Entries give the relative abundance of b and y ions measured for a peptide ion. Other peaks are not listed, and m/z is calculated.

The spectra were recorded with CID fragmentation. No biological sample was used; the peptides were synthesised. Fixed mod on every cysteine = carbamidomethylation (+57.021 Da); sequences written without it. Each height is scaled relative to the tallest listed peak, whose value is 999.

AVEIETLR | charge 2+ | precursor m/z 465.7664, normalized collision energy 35
171.113 310 b2
175.119 70 y1
288.203 80 y2
300.155 220 b3
380.714 220 y6^2
389.251 180 y3
413.239 170 b4
430.248 50 y7^2
518.293 350 y4
542.282 90 b5
631.377 460 y5
643.330 40 b6
756.414 30 b7
760.420 999 y6

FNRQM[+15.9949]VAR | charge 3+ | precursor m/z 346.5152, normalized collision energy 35
175.119 140 y1
209.614 30 b3^2
246.156 250 y2
246.634 40 y4^2
262.119 130 b2
273.643 70 b4^2
310.663 70 y5^2
388.713 689 y6^2
396.695 40 b6^2
418.220 40 b3
432.213 10 b7^2
445.735 999 y7^2
492.260 50 y4
546.278 30 b4
620.318 20 y5

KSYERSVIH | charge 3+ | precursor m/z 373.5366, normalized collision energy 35
156.077 150 y1
269.161 10 y2
306.185 50 y5^2
368.229 589 y3
452.238 140 y7^2
482.267 90 b8^2
495.754 999 y8^2

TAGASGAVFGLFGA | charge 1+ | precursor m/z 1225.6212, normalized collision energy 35
611.319 184 y6
615.310 79 b8
710.387 105 y7
762.378 145 b9
781.424 26 y8
819.400 79 b10
838.446 39 y9
925.478 26 y10
932.484 565 b11
1053.536 131 y12
1079.552 999 b12
1136.573 447 b13